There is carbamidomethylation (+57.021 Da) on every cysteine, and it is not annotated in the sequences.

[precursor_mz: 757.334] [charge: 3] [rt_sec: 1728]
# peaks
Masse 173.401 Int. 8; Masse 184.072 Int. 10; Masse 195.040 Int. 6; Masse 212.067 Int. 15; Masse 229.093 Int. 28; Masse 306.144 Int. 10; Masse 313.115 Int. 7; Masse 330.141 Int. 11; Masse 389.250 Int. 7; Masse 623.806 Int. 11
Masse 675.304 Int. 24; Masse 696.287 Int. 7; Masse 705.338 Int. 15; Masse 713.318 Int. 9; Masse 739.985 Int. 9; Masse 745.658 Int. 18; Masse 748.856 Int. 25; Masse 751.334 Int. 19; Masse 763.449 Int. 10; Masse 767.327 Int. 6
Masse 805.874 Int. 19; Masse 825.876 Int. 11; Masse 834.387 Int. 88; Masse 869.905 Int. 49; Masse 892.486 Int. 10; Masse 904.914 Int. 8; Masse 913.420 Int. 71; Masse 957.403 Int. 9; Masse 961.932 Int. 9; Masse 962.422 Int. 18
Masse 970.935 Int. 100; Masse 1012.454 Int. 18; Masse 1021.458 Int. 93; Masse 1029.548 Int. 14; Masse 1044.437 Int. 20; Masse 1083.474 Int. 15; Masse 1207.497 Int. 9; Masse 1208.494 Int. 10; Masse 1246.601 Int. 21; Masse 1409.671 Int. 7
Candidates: {"NNTDSAGNSYGCHENFLTLR": "99%"}
Mods: only the fixed ones
Monoisotopic mass: 2268.9818 Da
Bonds covered: 13 of 19
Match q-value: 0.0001
Source protein: Pup--protein ligase (pafA, A0A0D8FXC5)
Protein positions: 117-136
Taxon: Ferrimicrobium acidiphilum
Residues the ladder does not order: G11-C12, N15-L17, T18-R20
Assigned peaks:
y17++	970.935
y18++	1021.458
y14++	834.387
y16++	913.420
y15++	869.905
b2	229.093
y12++	748.856
y10	1246.601
precursor-H2O+++	751.334
y13++	805.874
y18-H2O++	1012.454
y17-NH3++	962.422
b2-NH3	212.067
y11++	705.338
y8	1029.548
b3	330.141
y14-NH3++	825.876
y10++	623.806
y7	892.486
y6	763.449
y17-H2O++	961.932
y16-NH3++	904.914
y3	389.250
b3-NH3	313.115
y11	1409.671

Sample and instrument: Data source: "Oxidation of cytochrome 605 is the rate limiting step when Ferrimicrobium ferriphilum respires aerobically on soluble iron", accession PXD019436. Material from Ferrimicrobium acidiphilum DSM 19497 was analysed. The sample: run type: fraction series; strain: DSM 19497; material: cells; fraction: basic reverse phase fraction 09. The proteins had been digested by trypsin. Peptides were fragmented with HCD and the spectra were recorded on Orbitrap Fusion.